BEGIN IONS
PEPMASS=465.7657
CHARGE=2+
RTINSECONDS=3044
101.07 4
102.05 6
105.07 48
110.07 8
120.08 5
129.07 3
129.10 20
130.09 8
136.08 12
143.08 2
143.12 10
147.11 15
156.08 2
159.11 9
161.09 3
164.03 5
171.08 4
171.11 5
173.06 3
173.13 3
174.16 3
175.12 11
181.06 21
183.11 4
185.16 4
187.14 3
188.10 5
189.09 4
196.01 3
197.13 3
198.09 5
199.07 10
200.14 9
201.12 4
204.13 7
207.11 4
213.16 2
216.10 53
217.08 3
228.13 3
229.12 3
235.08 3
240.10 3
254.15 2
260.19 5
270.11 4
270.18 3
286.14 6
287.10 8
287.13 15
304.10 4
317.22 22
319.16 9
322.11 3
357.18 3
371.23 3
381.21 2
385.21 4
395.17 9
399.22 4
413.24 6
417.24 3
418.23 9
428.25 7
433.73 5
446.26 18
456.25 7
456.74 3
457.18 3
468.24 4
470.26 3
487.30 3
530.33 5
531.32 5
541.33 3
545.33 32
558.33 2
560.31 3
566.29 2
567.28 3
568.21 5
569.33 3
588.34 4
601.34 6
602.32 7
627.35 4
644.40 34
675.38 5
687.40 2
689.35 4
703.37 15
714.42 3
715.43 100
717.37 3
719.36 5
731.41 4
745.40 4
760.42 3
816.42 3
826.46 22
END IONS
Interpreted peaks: 101.07 (Q immonium); 102.05 (E immonium); 129.10 (y1-H2O); 130.09 (y1-NH3); 143.12 (internal AV-CO); 147.11 (y1); 171.11 (internal AV); 188.10 (a2); 198.09 (b2-H2O); 199.07 (b2-NH3); 201.12 (internal VE-CO); 216.10 (b2); 229.12 (internal VE); 260.19 (y2); 270.11 (b3-NH3); 270.18 (internal AVV); 286.14 (internal VEG); 287.13 (b3); 317.22 (y3); 399.22 (internal AVVE); 413.24 (y8-H2O^2+); 428.25 (y4-H2O); 446.26 (y4); 468.24 (b5-NH3); 545.33 (y5); 644.40 (y6); 715.43 (y7); 826.46 (y8-NH3)
First choice: SQAVVEGLK
ID confidence: high
Close rivals: n/a
Elemental formula: C40H71N11O14; Precursor error: -1.4 ppm; Cleavages seen: 7 of 8; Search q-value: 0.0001; From protein: Ubiquinol-cytochrome c reductase iron-sulfur subunit (VC_0573, Q9KUE8); Location: 78-86; Organism: Vibrio cholerae; Measured neutral mass: 929.517 Da; Residues the ladder does not order: S1-Q2

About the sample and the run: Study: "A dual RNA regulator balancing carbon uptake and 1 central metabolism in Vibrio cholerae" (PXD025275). Organism of origin: Vibrio cholerae O1 biovar El Tor str. N16961. Sample conditions: material: cell lysate immunoprecipitate; genotype: wild type with empty vector control; treatment: anti-FLAG pull-down; medium: LB; time: mid-log phase. Peptides were generated by digestion with trypsin. Which instrument and fragmentation? Q Exactive Plus and HCD.